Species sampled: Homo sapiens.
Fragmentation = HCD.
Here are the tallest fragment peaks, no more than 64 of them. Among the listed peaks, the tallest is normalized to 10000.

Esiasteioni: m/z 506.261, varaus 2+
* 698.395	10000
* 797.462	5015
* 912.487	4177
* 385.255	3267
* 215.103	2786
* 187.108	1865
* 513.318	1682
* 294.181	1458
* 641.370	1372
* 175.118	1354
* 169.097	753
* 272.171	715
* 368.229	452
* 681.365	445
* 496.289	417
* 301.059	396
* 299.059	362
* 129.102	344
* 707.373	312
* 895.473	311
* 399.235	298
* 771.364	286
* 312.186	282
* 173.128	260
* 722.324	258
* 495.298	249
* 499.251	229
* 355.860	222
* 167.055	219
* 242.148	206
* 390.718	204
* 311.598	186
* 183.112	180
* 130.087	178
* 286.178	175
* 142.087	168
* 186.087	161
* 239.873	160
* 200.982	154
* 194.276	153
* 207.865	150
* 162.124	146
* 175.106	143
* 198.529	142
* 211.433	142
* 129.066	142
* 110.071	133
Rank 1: [+42.0106]-GDVGQQLPR (confidence 0.90)
Molecular formula: C42H70N14O15
Share of listed intensity explained: 81%
Neutral mass: 1010.507 Da
Residues the ladder does not order: none
Assignments:
y1 175.118
internal GQ 186.087
internal DV-CO 187.108
internal DV 215.103
internal QL 242.148
y2 272.171
y3-NH3 368.229
y3 385.255
y7-NH3²⁺ 390.718
y7²⁺ 399.235
y4-NH3 496.289
y4 513.318
y5 641.370
y6-NH3 681.365
y6 698.395
y7 797.462
y8-NH3 895.473
y8 912.487